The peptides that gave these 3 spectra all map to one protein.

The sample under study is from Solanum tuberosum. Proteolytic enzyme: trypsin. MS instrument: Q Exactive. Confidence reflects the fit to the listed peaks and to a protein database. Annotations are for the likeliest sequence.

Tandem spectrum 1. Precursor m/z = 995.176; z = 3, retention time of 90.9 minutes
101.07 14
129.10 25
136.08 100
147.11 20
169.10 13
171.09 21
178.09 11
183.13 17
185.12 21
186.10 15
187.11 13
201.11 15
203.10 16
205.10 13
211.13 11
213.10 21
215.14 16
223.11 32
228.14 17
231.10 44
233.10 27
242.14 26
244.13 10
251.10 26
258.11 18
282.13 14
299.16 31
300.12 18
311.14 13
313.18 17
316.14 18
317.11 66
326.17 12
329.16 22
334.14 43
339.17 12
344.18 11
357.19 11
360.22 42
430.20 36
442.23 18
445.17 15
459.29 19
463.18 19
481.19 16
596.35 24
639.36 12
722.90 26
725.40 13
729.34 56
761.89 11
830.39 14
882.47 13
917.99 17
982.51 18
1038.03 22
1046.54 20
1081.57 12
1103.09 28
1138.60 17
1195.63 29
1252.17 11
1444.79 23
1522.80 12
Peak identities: 360.22 y3 +NVK, 459.29 y4 +V, 596.35 y5 +H, 725.40 y6 +E, 1081.57 y9 +NNK, 1522.80 y13, 882.47 y15 2+ +LQ, 917.99 y16 2+ +A, 982.51 y17 2+ +E, 1046.54 y18 2+ +Q, 1103.09 y19 2+ +L, 1138.60 y20 2+ +A, 1195.63 y21 2+ +N, 1252.17 y22 2+ +L, 251.10 b2 +YS, 481.19 b4 +TE, 1038.03 y18-NH3 2+, 334.14 b3-H2O, 463.18 b4-H2O, 223.11 a2, 326.17 internal-TEL-H2O, 344.18 internal-TEL, 442.23 internal-ALQE, 136.08 imm Y
What it could be: {"YSTELNALQEALQAQELNNKEHVNVK": 0.99}

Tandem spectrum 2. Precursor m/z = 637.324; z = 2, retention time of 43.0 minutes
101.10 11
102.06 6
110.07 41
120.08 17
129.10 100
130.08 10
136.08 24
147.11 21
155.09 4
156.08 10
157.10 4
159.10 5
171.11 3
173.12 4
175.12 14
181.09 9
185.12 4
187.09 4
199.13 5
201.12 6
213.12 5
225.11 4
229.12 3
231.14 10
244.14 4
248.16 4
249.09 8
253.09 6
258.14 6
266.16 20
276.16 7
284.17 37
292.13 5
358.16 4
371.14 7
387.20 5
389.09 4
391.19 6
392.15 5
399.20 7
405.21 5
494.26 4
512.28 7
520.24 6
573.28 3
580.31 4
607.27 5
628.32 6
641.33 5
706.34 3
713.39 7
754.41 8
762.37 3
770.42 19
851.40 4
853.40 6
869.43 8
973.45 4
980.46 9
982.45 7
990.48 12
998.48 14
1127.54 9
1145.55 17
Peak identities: 284.17 y2 +HK, 399.20 y3 +D, 512.28 y4 +L, 641.33 y5 +E, 754.41 y6 +L, 869.43 y7 +D, 998.48 y8 +E, 1145.55 y9 +F, 573.28 y9 2+, 405.21 b3 +KFE, 520.24 b4 +D, 762.37 b6 +LE, 990.48 b8 +LD, 1127.54 b9 +H, 129.10 y1-H2O, 266.16 y2-H2O, 980.46 y8-H2O, 387.20 b3-H2O, 973.45 b8-NH3, 628.32 parent-H2O 2+, 358.16 internal-EDL, 392.15 internal-FED, 110.07 imm H, 120.08 imm F
What it could be: {"KFEDLELDHK": 0.99}
Another precursor seems to contribute: YQEFVTDSER, 2+, precursor 637.29. Ions: 292.13 b2, 607.27 y5, 706.34 y6, 853.40 y7, 982.45 y8

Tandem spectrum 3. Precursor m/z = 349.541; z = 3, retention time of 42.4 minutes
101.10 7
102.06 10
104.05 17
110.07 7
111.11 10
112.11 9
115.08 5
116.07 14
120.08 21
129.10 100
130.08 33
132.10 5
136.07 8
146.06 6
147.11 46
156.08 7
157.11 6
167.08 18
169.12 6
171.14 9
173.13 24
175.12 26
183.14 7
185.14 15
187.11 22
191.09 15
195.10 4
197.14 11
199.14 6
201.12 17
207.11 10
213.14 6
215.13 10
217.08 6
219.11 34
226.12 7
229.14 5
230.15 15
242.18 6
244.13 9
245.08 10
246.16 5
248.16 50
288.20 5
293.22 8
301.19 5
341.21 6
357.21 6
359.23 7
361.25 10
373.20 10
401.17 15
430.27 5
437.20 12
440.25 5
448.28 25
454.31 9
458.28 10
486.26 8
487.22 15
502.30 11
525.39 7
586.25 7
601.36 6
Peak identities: 147.11 y1 +K, 248.16 y2 +T, 361.25 y3 +L, 448.28 y4 +S, 242.18 b2 +LK, 357.21 b3 +D, 486.26 b4 +E, 129.10 y1-H2O, 230.15 y2-H2O, 116.07 y2-NH3 2+, 430.27 y4-H2O, 102.06 imm E
What it could be: {"LKDELSLTK": 0.99}

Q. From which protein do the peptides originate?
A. WIT1/2 N-terminal helical bundle domain-containing protein (KY290_032747, A0ABQ7UEK9).